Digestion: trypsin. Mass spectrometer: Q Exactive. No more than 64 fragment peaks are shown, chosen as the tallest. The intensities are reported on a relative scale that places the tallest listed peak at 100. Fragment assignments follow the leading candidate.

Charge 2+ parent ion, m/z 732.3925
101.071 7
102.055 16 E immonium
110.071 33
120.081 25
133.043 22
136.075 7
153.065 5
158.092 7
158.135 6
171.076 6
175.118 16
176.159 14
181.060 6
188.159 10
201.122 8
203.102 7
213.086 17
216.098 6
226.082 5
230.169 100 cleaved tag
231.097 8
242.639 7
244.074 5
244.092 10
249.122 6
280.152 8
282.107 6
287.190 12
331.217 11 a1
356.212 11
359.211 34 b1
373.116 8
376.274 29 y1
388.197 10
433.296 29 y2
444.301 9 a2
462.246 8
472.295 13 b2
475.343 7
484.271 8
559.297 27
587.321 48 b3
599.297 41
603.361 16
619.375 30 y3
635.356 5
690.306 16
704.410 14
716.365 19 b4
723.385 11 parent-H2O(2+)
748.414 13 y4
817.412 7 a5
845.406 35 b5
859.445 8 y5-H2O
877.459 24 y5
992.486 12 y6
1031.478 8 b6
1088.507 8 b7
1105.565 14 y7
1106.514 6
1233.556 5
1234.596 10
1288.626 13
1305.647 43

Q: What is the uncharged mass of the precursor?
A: It comes to 1462.770 Da, via (m/z − 1.00728) × 2.

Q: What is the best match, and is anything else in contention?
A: [TMT6plex]-ELDEEWGK[TMT6plex] 99%

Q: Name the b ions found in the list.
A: b1, b2, b3, b4, b5, b6 and b7.